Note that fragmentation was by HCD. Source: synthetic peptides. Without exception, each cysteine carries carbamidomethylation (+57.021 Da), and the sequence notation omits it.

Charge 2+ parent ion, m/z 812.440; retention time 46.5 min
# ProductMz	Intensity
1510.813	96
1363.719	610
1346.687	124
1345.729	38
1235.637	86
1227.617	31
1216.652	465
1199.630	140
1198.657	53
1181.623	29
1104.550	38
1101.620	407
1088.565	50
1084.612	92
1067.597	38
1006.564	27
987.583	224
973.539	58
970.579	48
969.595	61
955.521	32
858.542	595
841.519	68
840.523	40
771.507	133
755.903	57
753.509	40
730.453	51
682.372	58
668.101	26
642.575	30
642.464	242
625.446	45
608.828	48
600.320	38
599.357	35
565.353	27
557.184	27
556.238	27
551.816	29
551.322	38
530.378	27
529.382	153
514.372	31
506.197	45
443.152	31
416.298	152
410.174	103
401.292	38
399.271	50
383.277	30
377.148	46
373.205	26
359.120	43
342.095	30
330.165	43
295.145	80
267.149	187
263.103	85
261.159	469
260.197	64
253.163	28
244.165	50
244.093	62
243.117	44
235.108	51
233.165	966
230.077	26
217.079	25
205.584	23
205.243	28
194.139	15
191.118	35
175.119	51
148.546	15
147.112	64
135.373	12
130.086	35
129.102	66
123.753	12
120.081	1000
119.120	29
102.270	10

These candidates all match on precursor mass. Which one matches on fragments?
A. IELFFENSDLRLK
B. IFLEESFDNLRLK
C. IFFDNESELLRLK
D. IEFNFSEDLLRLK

Answer: C, IFFDNESELLRLK. Matched b and y ions: 6 for A, 9 for B, 16 for C and 7 for D.

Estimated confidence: 99%
Fragment assignments: y1 at 147.112, y2 at 260.197, y3 at 416.298, y4 at 529.382, y5 at 642.464, y6 at 771.507, y7 at 858.542, y8 at 987.583, y9 at 1101.620, y9++ at 551.322, y10 at 1216.652, y10++ at 608.828, y11 at 1363.719, y11++ at 682.372, y12++ at 755.903, b2 at 261.159, y1-H2O at 129.102, y1-NH3 at 130.086, y3-NH3 at 399.271, y5-NH3 at 625.446, y7-H2O at 840.523, y7-NH3 at 841.519, y10-NH3 at 1199.630, y10-NH3++ at 600.320, b11-H2O at 1346.687, a2 at 233.165, internal-DN at 230.077, internal-FD-CO at 235.108, internal-NE at 244.093, internal-FD at 263.103, internal-FF-CO at 267.149, internal-FF at 295.145, internal-SEL at 330.165, internal-DNE at 359.120, internal-FDN at 377.148, internal-LLR at 383.277, internal-FFD at 410.174, imm(F) at 120.081